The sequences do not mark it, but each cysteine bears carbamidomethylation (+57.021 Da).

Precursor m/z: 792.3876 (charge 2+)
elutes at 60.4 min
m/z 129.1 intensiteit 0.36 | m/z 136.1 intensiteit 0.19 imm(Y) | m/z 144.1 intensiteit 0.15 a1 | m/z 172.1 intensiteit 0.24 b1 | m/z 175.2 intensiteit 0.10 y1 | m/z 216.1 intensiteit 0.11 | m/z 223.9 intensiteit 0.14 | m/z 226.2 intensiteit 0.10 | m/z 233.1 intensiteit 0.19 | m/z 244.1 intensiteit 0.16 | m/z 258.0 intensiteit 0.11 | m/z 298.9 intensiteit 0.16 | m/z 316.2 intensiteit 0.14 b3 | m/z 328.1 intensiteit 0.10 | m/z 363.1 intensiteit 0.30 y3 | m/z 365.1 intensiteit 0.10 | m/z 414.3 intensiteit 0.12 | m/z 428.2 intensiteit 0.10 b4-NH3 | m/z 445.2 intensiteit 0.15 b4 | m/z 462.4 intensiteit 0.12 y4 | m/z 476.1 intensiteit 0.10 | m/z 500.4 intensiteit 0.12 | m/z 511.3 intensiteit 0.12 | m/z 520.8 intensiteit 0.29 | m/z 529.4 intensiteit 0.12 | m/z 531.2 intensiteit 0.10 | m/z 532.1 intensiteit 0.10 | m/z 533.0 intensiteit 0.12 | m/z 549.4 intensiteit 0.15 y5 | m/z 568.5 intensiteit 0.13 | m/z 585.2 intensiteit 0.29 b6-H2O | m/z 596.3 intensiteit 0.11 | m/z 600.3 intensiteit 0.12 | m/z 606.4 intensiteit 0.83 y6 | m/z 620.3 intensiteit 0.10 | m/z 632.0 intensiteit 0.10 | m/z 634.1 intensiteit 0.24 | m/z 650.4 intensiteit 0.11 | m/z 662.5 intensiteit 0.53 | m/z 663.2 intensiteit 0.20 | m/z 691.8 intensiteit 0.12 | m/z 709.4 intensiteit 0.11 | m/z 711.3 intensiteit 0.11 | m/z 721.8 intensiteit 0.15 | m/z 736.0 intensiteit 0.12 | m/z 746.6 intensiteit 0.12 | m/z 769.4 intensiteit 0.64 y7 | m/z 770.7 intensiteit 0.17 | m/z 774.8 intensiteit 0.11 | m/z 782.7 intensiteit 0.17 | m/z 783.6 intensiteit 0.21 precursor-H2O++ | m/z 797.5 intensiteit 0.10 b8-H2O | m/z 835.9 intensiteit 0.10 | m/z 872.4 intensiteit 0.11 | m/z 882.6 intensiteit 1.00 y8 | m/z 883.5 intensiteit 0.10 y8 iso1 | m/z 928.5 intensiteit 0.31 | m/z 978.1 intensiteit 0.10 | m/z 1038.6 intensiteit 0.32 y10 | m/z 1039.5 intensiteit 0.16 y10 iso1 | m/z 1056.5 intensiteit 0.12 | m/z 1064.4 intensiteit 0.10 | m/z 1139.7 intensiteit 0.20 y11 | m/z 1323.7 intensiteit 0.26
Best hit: [+43.0058]-QSGETGVLYGSVSTR - good, 90%
Modified residues: carbamylation on the N-terminus
Molecular formula: C65H106N20O26
Bond coverage: 11 of 14
Protein: Large ribosomal subunit protein bL9 (rplI, A9W8G1)
Neutral mass: 1582.761 Da
Residues the ladder does not order: S2-G3, G6-V7, S13-T14

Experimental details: The biological material was derived from Methylorubrum extorquens PA1. Sample conditions: strain: PA1; material: bacterial cells. Protein cleavage by trypsin. MS2 spectra: HCD, acquired on Orbitrap Fusion. Fragments were measured at unit resolution, so match them within 0.5 m/z.